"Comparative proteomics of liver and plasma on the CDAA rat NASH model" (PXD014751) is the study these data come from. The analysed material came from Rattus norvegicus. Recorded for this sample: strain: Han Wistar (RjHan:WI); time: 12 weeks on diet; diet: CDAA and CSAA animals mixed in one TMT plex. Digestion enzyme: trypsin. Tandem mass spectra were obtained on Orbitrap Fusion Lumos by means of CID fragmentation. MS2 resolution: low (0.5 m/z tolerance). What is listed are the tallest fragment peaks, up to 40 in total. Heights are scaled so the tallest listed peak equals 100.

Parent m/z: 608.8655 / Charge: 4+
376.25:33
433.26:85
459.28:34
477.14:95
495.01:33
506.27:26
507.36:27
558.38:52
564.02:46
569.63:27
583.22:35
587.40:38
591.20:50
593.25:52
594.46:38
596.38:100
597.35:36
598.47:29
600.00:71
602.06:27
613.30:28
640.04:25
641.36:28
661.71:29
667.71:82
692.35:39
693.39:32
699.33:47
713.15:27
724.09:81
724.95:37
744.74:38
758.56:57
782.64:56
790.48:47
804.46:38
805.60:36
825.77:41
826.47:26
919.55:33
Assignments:
mz,ion
376.25,y(1)
433.26,y(2)
596.38,y(3)
758.56,y(9)^2
506.27,y(9)^3
641.36,b(4)
804.46,b(5)
495.01,b(7)^2
724.09,b(9)^2
919.55,b(12)^2
597.35,y(3)+i
Assignment: [TMT6plex]-AILNYIATK[TMT6plex]YNLYGK[TMT6plex]
Confidence in the match: firm
Lower-ranked matches: -
Mods: a TMT 6/10/11-plex tag on the N-terminus, a TMT 6/10/11-plex tag on K9 and a TMT 6/10/11-plex tag on K15 | Chemical formula: C107[13C]12H189N22[15N]3O28 | Monoisotopic mass: 2431.4448 Da | Matched intensity: 31% | Bond coverage: 8 of 14 | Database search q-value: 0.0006 | Precursor neutral mass: 2431.433 Da